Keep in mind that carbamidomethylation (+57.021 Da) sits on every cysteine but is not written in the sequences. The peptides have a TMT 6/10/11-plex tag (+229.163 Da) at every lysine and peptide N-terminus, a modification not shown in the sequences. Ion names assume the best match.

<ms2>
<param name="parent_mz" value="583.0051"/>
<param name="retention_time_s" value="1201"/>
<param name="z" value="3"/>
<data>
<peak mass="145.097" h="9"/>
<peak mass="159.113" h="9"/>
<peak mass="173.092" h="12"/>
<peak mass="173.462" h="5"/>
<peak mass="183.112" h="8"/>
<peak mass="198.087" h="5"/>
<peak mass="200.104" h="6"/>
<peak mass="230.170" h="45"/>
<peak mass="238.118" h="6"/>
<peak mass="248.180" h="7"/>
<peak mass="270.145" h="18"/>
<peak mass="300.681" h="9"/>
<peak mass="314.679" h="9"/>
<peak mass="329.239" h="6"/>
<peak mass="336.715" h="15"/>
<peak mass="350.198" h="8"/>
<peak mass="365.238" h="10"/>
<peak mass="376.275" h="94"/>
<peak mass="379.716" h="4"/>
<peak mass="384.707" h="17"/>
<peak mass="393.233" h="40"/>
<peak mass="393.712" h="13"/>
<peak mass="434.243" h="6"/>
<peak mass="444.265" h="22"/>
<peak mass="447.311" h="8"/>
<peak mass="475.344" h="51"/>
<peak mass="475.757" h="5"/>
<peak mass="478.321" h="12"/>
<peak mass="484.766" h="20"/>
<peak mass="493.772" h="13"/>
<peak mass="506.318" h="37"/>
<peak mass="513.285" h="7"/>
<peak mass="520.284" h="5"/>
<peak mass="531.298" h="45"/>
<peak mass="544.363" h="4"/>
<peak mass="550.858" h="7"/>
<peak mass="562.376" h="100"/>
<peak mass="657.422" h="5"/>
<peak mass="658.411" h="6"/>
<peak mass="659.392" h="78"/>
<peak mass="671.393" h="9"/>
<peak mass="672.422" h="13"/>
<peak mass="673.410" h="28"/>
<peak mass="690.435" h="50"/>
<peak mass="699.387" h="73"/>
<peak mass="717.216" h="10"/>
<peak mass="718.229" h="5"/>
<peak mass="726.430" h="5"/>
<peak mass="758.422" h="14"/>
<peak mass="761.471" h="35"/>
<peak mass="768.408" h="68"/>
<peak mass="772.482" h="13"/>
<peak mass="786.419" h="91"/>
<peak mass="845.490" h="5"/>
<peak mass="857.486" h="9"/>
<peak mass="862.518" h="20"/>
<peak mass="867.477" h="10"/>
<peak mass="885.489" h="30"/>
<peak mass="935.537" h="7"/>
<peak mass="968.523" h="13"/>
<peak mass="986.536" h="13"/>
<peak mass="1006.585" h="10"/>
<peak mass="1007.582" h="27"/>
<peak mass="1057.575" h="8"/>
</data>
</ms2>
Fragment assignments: 376.28 (y1 +K), 475.34 (y2 +V), 562.38 (y3 +S), 690.44 (y4 +Q), 761.47 (y5 +A), 862.52 (y6 +T), 329.24 (b1 +V), 444.27 (b2 +D), 531.30 (b3 +S), 699.39 (b5 +PA), 786.42 (b6 +S), 885.49 (b7 +V), 986.54 (b8 +T), 1057.58 (b9 +A), 544.36 (y3-H2O), 672.42 (y4-H2O), 673.41 (y4-NH3), 336.72 (y4-H2O++), 845.49 (y6-NH3), 513.29 (b3-H2O), 768.41 (b6-H2O), 867.48 (b7-H2O), 968.52 (b8-H2O), 671.39 (a5), 758.42 (a6), 145.10 (internal TA-CO), 173.09 (internal TA), 200.10 (internal AQ), 230.17 (intact tag)
Hits:
- VDSPASVTAQSVK, very high, 99%
Matched intensity: 66%; Bonds covered: 11 of 12; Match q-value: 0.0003

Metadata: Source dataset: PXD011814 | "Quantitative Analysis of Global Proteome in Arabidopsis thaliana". In terms of species, the sample is from Arabidopsis thaliana. Sample details: material: seedling. Digestion protease: trypsin. Acquired on Q Exactive with HCD.